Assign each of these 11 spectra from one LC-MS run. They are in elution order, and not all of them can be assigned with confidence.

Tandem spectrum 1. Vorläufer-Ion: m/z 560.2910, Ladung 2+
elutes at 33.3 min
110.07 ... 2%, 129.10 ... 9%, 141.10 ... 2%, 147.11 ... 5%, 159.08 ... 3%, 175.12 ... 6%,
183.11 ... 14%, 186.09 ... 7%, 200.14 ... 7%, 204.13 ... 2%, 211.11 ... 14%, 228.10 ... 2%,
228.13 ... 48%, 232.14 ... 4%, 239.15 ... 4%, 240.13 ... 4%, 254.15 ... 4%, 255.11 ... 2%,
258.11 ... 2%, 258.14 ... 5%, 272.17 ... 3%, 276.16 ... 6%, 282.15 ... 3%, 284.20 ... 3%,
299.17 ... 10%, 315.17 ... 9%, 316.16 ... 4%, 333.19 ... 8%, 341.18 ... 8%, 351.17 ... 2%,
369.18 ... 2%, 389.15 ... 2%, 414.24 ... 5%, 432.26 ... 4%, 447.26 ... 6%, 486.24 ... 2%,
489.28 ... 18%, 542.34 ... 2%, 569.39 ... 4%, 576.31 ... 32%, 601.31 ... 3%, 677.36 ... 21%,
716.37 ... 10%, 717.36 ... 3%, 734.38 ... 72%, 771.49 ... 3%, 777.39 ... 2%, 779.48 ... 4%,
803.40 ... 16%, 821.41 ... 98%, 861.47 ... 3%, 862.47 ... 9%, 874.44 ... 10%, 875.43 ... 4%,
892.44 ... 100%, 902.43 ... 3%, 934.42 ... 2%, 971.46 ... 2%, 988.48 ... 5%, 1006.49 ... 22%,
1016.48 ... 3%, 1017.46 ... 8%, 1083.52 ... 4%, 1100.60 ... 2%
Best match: LNASGTSGVTGR
Estimated confidence: leaning, 75%
Observed mass: 1118.567 Da
Peak identities: int(AS) at 159.08, y1 at 175.12, int(NA) at 186.09, a2 at 200.14, b2-NH3 at 211.11, b2 at 228.13, y2 at 232.14, int(GVT-H2O) at 240.13, int(GVT) at 258.14, b3-NH3 at 282.15, b3 at 299.17, y3-NH3 at 316.16, y3 at 333.19, b4-NH3 at 369.18, y4-H2O at 414.24, y4 at 432.26, y5 at 489.28, y6 at 576.31, y7 at 677.36, y8-H2O at 716.37, y8 at 734.38, y9-H2O at 803.40, y9 at 821.41, y10-H2O at 874.44, y10-NH3 at 875.43, y10 at 892.44, y11-H2O at 988.48, y11 at 1006.49

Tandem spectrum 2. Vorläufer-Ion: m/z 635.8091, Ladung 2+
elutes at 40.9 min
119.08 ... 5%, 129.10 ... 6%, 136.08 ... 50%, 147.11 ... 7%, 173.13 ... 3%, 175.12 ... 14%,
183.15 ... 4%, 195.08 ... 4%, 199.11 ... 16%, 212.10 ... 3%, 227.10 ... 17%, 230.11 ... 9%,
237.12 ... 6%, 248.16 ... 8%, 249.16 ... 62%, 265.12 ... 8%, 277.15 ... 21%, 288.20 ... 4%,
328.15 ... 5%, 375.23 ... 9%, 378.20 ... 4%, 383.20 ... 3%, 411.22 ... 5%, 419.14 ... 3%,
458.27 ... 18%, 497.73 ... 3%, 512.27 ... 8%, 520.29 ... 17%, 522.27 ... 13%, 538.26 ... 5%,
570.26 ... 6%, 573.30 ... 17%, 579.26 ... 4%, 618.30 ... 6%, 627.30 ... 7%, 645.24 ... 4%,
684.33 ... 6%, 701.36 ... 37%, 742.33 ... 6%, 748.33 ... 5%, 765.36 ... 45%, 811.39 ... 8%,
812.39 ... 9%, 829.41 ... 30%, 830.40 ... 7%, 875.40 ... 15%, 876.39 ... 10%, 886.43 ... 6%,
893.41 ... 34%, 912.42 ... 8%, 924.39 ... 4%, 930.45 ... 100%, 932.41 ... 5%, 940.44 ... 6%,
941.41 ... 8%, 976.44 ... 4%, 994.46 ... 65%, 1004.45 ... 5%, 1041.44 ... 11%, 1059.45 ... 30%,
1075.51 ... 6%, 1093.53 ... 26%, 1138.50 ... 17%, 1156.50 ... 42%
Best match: IYTQQDM[Oxidation]SIR
Estimated confidence: leaning, 75%
Observed mass: 1269.604 Da
Peak identities: imm(Y) at 136.08, y1 at 175.12, a2 at 249.16, b2 at 277.15, y2 at 288.20, y3 at 375.23, b3 at 378.20, y4-CH4SO at 458.27, y8^2 at 497.73, y4 at 522.27, y9-H2O^2 at 570.26, y5-CH4SO at 573.30, parent-NH3^2 at 627.30, y6-CH4SO at 701.36, y6-NH3 at 748.33, y6 at 765.36, y7-H2O at 875.40, y7-NH3 at 876.39, y7 at 893.41, y8-H2O at 976.44, y8 at 994.46, y9-CH4SO at 1093.53

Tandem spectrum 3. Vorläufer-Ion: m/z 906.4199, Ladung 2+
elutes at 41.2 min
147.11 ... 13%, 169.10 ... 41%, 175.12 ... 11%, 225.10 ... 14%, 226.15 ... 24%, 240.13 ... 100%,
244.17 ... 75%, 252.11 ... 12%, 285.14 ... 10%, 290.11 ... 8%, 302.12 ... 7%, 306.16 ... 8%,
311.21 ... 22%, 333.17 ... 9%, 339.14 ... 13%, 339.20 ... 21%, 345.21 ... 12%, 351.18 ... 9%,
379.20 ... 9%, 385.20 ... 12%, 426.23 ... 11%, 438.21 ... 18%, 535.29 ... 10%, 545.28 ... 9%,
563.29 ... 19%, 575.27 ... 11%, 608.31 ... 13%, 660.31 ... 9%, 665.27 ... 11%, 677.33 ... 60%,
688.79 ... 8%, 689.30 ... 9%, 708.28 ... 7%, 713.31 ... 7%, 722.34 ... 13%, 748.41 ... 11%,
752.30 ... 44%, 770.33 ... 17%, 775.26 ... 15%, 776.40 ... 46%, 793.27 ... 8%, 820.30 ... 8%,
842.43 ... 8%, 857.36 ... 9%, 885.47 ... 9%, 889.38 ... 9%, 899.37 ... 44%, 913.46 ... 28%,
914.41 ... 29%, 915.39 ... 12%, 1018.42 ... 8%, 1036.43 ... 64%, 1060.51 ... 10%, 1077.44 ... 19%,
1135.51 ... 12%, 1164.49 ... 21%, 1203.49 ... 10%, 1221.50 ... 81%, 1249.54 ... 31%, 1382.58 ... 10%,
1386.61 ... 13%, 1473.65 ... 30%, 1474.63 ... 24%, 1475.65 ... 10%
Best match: PAAVSHNVHFSC[Carbamidomethyl]C[Carbamidomethyl]TPK
Estimated confidence: confident, 99%
Theoretical neutral mass: 1810.8243 Da | Backbone bonds with an ion: 13 of 15 | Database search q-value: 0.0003 | From protein: Uncharacterized protein (g.23122, A0A1B6FGV6) | Observed mass: 1810.825 Da | Order taken from the database: P1-A2
Peak identities: y1 at 147.11, b2 at 169.10, int(SH) at 225.10, y2-H2O at 226.15, b3 at 240.13, y2 at 244.17, int(HN) at 252.11, int(HF) at 285.14, a4 at 311.21, int(SHN) at 339.14, b4 at 339.20, y3 at 345.21, int(HNV) at 351.18, b5 at 426.23, int(VSHN) at 438.21, a6 at 535.29, b6-H2O at 545.28, b6 at 563.29, b7-NH3 at 660.31, y5 at 665.27, b7 at 677.33, a8 at 748.41, y6 at 752.30, b8 at 776.40, a9 at 885.47, y7 at 899.37, b9 at 913.46, y8-H2O at 1018.42, y8 at 1036.43, y9 at 1135.51, y10 at 1249.54, y11 at 1386.61, y12 at 1473.65

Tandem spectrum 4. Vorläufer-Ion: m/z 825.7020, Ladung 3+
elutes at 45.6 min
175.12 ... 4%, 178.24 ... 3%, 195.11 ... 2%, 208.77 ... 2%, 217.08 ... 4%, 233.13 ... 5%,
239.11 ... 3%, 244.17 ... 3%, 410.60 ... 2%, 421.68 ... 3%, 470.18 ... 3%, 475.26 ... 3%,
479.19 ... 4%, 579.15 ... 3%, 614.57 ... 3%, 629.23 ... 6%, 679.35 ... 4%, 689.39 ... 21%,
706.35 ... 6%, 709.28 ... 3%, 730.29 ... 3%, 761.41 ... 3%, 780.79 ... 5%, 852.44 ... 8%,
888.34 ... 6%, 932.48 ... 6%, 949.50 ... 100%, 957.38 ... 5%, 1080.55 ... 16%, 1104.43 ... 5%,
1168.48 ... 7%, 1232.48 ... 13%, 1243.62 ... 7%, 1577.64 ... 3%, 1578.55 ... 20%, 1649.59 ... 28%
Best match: HTEN[Deamidated]MTATSEQYMPYSTTRPK selected as M+1
Estimated confidence: leaning, 65%
Other contenders: HTENMTATSEQ[Deamidated]YMPYSTTRPK selected as M+1 (doubtful, 20%)
From protein: NADH dehydrogenase [ubiquinone] 1 alpha subcomplex subunit 12 (g.21287, A0A1B6EZ87) | Observed mass: 2474.084 Da (M+1 peak)
Peak identities for the leading candidate: int(SE) at 217.08, b2 at 239.11, y2 at 244.17, y8^2 at 475.26, b9-NH3^2 at 479.19, y6 at 689.39, int(PYSTTR) at 706.35, y8-NH3 at 932.48, y8 at 949.50, b9-NH3 at 957.38, y9 at 1080.55, y10 at 1243.62

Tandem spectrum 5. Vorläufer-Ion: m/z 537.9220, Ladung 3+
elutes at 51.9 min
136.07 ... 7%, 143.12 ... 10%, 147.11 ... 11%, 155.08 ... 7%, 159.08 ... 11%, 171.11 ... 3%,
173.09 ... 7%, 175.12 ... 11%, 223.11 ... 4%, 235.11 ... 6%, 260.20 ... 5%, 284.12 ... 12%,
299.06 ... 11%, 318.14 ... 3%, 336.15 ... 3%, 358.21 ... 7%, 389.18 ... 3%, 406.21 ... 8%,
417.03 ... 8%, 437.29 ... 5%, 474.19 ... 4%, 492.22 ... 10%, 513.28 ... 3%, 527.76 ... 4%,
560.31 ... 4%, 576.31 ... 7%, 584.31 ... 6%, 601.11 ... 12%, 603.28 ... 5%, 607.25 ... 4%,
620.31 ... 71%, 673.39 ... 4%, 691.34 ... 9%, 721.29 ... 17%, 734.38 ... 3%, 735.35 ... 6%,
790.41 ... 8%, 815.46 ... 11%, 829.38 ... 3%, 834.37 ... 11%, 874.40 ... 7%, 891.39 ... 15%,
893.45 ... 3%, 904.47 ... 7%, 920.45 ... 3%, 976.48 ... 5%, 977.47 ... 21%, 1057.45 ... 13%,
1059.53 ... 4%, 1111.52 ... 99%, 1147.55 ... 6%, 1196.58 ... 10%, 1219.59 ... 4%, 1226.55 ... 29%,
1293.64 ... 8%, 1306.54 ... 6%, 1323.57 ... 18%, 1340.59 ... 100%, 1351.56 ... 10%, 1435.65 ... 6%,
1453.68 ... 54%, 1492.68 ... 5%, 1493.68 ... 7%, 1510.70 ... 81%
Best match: TGLNN[Deamidated]GYRDPNSFR
Estimated confidence: confident, 98%
Theoretical neutral mass: 1610.7437 Da | Backbone bonds with an ion: 8 of 13 | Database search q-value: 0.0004 | From protein: Uncharacterized protein (g.23314, A0A1B6GYN9) | Observed mass: 1610.744 Da | Order taken from the database: Y7-D9, P10-F13
Peak identities: int(GL-CO) at 143.12, b2 at 159.08, int(GL) at 171.11, y1 at 175.12, int(N[Deamidated]GYR) at 492.22, y8^2 at 527.76, y5-NH3 at 603.28, y5 at 620.31, y9 at 1111.52, y10 at 1226.55, y11-NH3 at 1323.57, y11 at 1340.59, y12-H2O at 1435.65, y12 at 1453.68, y13-H2O at 1492.68, y13-NH3 at 1493.68, y13 at 1510.70

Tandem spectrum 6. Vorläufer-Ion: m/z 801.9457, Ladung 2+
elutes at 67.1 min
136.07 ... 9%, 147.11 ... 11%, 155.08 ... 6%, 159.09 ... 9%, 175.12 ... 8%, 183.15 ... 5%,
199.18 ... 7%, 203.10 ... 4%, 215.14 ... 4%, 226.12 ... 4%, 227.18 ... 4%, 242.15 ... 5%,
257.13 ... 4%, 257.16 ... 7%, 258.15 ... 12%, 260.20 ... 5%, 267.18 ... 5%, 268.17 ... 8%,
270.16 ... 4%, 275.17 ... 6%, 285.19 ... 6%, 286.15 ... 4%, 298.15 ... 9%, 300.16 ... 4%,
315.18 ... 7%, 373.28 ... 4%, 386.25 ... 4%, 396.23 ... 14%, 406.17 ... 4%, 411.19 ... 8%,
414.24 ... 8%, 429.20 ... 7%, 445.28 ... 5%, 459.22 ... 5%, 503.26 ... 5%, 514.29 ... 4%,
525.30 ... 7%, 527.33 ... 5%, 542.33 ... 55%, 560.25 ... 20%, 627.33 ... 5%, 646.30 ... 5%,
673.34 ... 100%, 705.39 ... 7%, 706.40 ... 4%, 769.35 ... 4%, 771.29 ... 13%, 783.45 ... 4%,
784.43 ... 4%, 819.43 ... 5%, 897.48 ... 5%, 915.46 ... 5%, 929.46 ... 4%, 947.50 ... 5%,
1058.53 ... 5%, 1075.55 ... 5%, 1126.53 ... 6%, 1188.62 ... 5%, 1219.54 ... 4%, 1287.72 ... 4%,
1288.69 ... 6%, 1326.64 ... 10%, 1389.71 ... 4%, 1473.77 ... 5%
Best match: KWVLQQNYPGLQK selected as M+1
Estimated confidence: confident, 99%
Theoretical neutral mass: 1600.8726 Da | Backbone bonds with an ion: 11 of 12 | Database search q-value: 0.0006 | Observed mass: 1601.877 Da (M+1 peak) | Order taken from the database: G10-L11
Peak identities: imm(Y) at 136.07, y1 at 147.11, imm(W) at 159.09, y2-H2O at 257.16, y2-NH3 at 258.15, int(PGL) at 268.17, y2 at 275.17, b2-NH3 at 298.15, b2 at 315.18, a3 at 386.25, b3 at 414.24, y4 at 445.28, y5-NH3 at 525.30, b4 at 527.33, y5 at 542.33, y6 at 705.39, b6 at 783.45, y7 at 819.43, b7 at 897.48, y8 at 947.50, y9-NH3 at 1058.53, y9 at 1075.55, y10 at 1188.62, y11 at 1287.72, y12 at 1473.77

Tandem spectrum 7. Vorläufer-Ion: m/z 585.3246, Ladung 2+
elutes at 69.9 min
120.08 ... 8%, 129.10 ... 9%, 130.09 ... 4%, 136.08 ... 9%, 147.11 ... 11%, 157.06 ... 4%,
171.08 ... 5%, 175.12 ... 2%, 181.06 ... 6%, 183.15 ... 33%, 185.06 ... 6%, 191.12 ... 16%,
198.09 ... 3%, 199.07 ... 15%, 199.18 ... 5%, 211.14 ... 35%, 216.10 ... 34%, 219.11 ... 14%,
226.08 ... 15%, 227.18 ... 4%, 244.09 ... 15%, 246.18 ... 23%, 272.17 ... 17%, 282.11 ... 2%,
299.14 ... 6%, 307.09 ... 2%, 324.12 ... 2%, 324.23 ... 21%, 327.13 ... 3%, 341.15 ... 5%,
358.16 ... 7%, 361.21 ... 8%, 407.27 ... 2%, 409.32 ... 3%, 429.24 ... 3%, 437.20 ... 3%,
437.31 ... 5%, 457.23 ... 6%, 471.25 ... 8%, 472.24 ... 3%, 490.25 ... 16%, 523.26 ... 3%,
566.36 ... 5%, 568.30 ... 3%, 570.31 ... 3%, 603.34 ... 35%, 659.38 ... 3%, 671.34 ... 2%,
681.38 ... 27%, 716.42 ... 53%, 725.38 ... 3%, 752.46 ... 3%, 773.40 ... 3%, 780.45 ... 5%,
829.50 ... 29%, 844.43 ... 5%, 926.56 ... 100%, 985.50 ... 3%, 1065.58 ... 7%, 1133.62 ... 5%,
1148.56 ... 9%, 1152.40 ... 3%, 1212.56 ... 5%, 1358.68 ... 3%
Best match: none found
Observed mass: 1168.635 Da

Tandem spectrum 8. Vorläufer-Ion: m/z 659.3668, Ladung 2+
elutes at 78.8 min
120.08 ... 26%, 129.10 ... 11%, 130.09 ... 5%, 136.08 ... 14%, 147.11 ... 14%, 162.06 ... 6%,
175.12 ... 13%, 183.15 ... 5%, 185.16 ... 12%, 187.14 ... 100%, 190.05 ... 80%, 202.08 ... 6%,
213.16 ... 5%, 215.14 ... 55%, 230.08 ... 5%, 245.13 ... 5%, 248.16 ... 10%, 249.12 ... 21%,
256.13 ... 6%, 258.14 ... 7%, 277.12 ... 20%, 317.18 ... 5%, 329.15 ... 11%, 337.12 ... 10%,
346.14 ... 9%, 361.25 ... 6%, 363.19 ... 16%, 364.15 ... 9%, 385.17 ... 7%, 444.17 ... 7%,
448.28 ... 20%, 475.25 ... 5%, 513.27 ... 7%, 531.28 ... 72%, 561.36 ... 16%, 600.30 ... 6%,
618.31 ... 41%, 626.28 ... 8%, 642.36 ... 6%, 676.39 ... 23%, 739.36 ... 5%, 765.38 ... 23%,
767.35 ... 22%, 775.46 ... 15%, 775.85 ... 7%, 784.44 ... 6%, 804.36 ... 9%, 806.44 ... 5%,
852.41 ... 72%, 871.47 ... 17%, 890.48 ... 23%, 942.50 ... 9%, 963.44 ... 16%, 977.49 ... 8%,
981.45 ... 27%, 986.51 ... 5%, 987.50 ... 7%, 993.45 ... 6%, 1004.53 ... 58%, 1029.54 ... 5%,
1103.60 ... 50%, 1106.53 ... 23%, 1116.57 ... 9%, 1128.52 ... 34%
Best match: TLVNDVDLSLTK
Estimated confidence: confident, 99%
Theoretical neutral mass: 1316.7187 Da | Backbone bonds with an ion: 10 of 11 | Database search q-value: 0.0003 | Observed mass: 1316.719 Da | Peptide ends: one end was not made by the enzyme | Order taken from the database: T1-L2
Peak identities: y1-H2O at 129.10, y1-NH3 at 130.09, y1 at 147.11, a2 at 187.14, b2 at 215.14, y2 at 248.16, int(VND) at 329.15, y3 at 361.25, int(NDVD) at 444.17, y4 at 448.28, y5 at 561.36, y6 at 676.39, b7-H2O at 739.36, y7 at 775.46, y8 at 890.48, y9-H2O at 986.51, y9-NH3 at 987.50, y9 at 1004.53, y10 at 1103.60

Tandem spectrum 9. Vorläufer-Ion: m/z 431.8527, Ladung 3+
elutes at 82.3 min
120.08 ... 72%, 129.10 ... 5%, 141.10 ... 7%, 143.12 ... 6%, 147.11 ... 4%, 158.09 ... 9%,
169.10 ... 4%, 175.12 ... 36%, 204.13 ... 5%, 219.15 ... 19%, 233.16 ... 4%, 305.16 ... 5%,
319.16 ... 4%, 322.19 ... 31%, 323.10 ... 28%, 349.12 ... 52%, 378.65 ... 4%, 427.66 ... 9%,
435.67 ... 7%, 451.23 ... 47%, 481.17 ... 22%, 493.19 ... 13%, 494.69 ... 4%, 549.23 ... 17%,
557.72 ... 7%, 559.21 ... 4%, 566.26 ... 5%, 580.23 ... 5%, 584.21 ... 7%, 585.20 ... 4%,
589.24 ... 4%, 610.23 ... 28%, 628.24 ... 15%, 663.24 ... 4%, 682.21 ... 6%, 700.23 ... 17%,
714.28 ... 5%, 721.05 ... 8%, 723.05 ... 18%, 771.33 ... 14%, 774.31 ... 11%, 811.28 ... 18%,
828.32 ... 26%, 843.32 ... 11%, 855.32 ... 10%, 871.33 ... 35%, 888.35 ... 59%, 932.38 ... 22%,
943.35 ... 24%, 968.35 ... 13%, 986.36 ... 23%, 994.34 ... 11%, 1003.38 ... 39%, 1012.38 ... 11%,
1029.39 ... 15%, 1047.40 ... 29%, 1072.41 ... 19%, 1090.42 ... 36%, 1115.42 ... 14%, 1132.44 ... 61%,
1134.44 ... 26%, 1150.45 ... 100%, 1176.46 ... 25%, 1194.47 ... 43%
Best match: VFDNLTDEFR with a calcium ion in place of two protons (+37.947 Da) (unlocalised)
Estimated confidence: fairly confident, 90%
From protein: Uncharacterized protein (g.27274, A0A1B6FCZ9) | Observed mass: 1292.536 Da
Peak identities: imm(F) at 120.08, y1-NH3 at 158.09, y1 at 175.12, a2 at 219.15, y2-NH3 at 305.16, y2 at 322.19, y3 at 451.23, b7 at 843.32, y7 at 932.38, y8-H2O at 1029.39, y8 at 1047.40, y9-H2O at 1176.46, y9 at 1194.47

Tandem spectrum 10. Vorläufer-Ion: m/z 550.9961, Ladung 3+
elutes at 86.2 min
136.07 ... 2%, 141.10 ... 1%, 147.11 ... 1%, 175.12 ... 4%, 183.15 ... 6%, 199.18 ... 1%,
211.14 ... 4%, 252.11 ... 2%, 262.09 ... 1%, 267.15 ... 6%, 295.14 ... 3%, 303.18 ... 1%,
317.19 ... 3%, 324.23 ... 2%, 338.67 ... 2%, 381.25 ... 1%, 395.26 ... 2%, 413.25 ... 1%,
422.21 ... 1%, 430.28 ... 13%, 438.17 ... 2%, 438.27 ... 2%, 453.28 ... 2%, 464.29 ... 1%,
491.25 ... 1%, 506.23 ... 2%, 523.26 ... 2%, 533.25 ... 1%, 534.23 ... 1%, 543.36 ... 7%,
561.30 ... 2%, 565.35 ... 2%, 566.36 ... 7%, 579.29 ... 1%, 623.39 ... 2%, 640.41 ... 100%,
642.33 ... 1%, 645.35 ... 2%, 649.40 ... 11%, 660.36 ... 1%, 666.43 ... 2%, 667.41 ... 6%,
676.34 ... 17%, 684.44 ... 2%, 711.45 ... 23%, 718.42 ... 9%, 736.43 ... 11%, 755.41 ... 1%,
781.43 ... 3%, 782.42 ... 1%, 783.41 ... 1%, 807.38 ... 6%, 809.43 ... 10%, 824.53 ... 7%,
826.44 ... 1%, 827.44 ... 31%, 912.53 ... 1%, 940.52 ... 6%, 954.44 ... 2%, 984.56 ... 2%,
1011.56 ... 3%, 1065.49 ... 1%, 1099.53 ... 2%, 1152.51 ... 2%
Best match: [Carbamidomethyl]-KPIGLTC[Carbamidomethyl]IAPILAAR
Estimated confidence: tentative, 50%
Other contenders: K[Carbamidomethyl]PIGLTC[Carbamidomethyl]IAPILAAR (doubtful, 15%)
Too few site-determining ions to place the modification firmly.
Observed mass: 1649.966 Da
Peak identities for the leading candidate: y1 at 175.12, int(PI-CO) at 183.15, int(PI) at 211.14, int(TC[Carbamidomethyl]) at 262.09, y3 at 317.19, int(PIL) at 324.23, int(PIGL) at 381.25, int(IAPI) at 395.26, y4-NH3 at 413.25, y4 at 430.28, b4 at 453.28, y5 at 543.36, b5 at 566.36, y6-NH3 at 623.39, y6 at 640.41, int(PIGLTC[Carbamidomethyl]) at 642.33, b6-H2O at 649.40, b6 at 667.41, y7 at 711.45, b7-H2O at 809.43, y8 at 824.53, b7 at 827.44, a8 at 912.53, b8 at 940.52, y9 at 984.56, b9 at 1011.56

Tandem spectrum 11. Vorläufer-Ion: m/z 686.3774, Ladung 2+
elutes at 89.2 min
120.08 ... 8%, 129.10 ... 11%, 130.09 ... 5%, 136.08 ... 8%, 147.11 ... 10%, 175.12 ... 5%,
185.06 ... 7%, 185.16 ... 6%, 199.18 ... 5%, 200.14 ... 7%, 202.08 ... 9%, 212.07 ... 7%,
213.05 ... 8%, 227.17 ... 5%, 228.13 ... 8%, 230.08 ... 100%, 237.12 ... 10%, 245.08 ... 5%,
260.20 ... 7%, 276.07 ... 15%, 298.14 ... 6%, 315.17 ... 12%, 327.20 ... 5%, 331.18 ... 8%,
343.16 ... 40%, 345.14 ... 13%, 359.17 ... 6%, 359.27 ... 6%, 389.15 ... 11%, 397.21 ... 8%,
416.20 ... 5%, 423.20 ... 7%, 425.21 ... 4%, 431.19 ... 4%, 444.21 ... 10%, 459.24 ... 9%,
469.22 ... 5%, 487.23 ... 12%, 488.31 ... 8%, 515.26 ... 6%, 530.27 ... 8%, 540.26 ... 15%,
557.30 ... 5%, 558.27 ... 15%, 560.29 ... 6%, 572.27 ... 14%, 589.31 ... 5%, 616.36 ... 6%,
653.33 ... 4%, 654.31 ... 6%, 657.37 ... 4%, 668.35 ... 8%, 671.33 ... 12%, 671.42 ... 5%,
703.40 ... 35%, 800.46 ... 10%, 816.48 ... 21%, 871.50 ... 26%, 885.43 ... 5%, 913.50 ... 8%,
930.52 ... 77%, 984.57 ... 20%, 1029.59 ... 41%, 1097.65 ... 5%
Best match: DNLVNLSQEVLK
Estimated confidence: confident, 99%
Theoretical neutral mass: 1370.7405 Da | Backbone bonds with an ion: 10 of 11 | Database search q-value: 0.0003 | From protein: Uncharacterized protein (g.12057, A0A1B6EWQ3) | Observed mass: 1370.740 Da | Peptide ends: one end was not made by the enzyme | Order taken from the database: D1-N2
Peak identities: y1-H2O at 129.10, y1-NH3 at 130.09, y1 at 147.11, int(NL-CO) at 200.14, a2 at 202.08, b2-H2O at 212.07, b2-NH3 at 213.05, int(NL) at 228.13, b2 at 230.08, y2 at 260.20, a3 at 315.17, int(NLV) at 327.20, b3 at 343.16, int(SQE) at 345.14, y3 at 359.27, b4-NH3 at 425.21, int(SQEV) at 444.21, y4 at 488.31, y5 at 616.36, y6 at 703.40, y7 at 816.48, y8-NH3 at 913.50, y8 at 930.52, y9 at 1029.59

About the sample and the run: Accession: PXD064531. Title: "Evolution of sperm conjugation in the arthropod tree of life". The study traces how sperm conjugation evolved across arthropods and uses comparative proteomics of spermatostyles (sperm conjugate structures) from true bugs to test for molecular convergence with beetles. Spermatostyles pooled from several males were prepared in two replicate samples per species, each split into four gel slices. Protease used: trypsin. Instrument | Orbitrap Fusion Lumos.